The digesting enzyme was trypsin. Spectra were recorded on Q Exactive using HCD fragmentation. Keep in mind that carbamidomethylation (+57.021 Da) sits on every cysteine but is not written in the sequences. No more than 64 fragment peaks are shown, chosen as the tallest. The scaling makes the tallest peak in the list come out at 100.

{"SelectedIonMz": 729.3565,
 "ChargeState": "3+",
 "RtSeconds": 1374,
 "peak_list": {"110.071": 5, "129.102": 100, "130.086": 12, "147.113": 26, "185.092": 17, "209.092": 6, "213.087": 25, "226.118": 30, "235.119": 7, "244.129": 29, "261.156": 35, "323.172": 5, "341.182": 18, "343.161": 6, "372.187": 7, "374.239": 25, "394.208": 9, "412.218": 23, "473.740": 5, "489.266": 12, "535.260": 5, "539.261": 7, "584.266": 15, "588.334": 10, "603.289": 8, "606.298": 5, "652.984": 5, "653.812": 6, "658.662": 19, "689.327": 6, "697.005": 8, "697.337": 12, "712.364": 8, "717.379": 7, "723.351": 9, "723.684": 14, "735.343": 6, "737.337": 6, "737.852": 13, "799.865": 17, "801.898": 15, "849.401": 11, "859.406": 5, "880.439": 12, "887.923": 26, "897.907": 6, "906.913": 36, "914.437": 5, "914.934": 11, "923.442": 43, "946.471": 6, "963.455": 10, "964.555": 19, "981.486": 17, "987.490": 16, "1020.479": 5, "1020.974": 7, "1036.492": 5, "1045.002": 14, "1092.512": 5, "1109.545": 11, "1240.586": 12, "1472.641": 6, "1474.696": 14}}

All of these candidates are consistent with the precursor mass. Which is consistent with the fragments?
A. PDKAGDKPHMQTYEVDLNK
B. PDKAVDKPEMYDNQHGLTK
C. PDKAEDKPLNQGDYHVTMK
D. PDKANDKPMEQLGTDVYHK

PDKAGDKPHMQTYEVDLNK, option A. The b and y ions that match come to 35 for A, 9 for B, 9 for C and 9 for D.

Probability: 0.99
Identified fragments: 147.113 [y1 +K], 261.156 [y2 +N], 374.239 [y3 +L], 489.266 [y4 +D], 588.334 [y5 +V], 717.379 [y6 +E], 880.439 [y7 +Y], 981.486 [y8 +T], 1109.545 [y9 +Q], 1240.586 [y10 +M], 689.327 [y11^2+ +H], 1474.696 [y12 +P], 737.852 [y12^2+], 801.898 [y13^2+ +K], 859.406 [y14^2+ +D], 887.923 [y15^2+ +G], 923.442 [y16^2+ +A], 987.490 [y17^2+ +K], 658.662 [y17^3+], 1045.002 [y18^2+ +D], 697.005 [y18^3+], 213.087 [b2 +PD], 341.182 [b3 +K], 412.218 [b4 +A], 584.266 [b6 +GD], 712.364 [b7 +K], 946.471 [b9 +PH], 473.740 [b9^2+], 539.261 [b10^2+ +M], 603.289 [b11^2+ +Q], 653.812 [b12^2+ +T], 735.343 [b13^2+ +Y], 799.865 [b14^2+ +E], 849.401 [b15^2+ +V], 906.913 [b16^2+ +D], 963.455 [b17^2+ +L], 1020.479 [b18^2+ +N], 129.102 [y1-18], 130.086 [y1-17], 244.129 [y2-17], 1092.512 [y9-17], 914.437 [y16-18^2+], 914.934 [y16-17^2+], 1036.492 [y18-17^2+], 323.172 [b3-18], 394.208 [b4-18], 226.118 [b5-18^2+], 897.907 [b16-18^2+], 185.092 [a2], 723.351 [p-18^3+], 723.684 [p-17^3+], 235.119 [internal PH], 343.161 [internal DLN], 372.187 [internal DKAG], 110.071 [imm H], 697.337 [y18^3+ isotope], 1020.974 [b18^2+ isotope]